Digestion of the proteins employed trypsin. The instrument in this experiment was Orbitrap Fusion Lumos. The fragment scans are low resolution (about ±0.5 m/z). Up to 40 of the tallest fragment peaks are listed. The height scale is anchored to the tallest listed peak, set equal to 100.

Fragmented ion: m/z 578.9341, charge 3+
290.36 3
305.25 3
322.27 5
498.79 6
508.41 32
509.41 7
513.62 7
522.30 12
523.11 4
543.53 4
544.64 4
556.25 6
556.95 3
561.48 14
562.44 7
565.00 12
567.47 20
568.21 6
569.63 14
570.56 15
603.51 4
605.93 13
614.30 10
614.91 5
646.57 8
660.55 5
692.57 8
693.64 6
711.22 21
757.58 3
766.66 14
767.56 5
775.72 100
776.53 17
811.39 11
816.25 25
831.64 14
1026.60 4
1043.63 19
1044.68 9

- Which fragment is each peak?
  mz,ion
290.36,y(4)^2
305.25,y(2)-17
322.27,y(2)
508.41,y(3)
509.41,y(3) iso1
522.30,b(9)^2
561.48,y(4)-18
614.30,b(11)^2
646.57,y(10)^2
692.57,y(5)
711.22,y(11)^2
766.66,y(12)-18^2
775.72,y(12)^2
1026.60,b(9)-17
1043.63,b(9)
1044.68,b(9) iso1

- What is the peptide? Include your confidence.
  {"NAEEAHEDFIAWFR": "99%"}

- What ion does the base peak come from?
  Peak at m/z 775.72, assigned y(12)^2: the last 12 residues (EEAHEDFIAWFR), charge 2+.

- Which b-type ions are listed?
  b9 and b11.